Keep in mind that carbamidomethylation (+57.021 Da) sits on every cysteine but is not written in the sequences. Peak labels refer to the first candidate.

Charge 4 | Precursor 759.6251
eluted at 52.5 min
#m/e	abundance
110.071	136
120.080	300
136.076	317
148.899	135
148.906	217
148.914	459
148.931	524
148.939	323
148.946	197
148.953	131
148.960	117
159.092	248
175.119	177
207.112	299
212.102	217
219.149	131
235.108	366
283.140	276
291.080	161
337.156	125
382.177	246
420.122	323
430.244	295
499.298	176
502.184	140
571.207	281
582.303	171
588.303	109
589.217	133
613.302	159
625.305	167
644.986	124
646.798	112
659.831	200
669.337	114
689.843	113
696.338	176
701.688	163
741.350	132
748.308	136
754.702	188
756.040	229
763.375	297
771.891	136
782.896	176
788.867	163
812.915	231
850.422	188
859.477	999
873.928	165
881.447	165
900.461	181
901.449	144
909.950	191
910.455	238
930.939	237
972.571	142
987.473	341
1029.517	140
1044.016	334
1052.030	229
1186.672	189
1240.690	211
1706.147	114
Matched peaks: 175.119 = y1, 741.350 = y5, 930.939 = y15++, 987.473 = y16++, 1044.016 = y17++, 696.338 = y17+++, 235.108 = b2, 382.177 = b3, 763.375 = b7, 207.112 = a2, 283.140 = PNA internal, 582.303 = PNAWI internal, 110.071 = H immonium, 120.080 = F immonium, 136.076 = Y immonium, 159.092 = W immonium
Top candidate: AYFVPNAWIIDAVNLSYKDNDHQWR
Posterior probability: 0.90
Mods: none
Chemical formula: C141H199N37O39
Mass error: -0.4 ppm
Cleavages seen: 8 of 24
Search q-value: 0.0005
Residues whose order the peaks leave open: A1-Y2, V4-A7, D11-N20, D21-W24

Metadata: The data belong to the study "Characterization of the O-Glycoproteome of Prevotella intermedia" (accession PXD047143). Material from Prevotella intermedia ATCC 25611 = DSM 20706 was analysed. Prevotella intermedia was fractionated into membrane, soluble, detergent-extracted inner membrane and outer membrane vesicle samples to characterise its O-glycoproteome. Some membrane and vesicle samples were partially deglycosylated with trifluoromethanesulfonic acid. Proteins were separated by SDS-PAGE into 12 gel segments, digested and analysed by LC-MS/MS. The sample: strain: ATCC 25611. Cleaved with trypsin. Run on Orbitrap Fusion Lumos.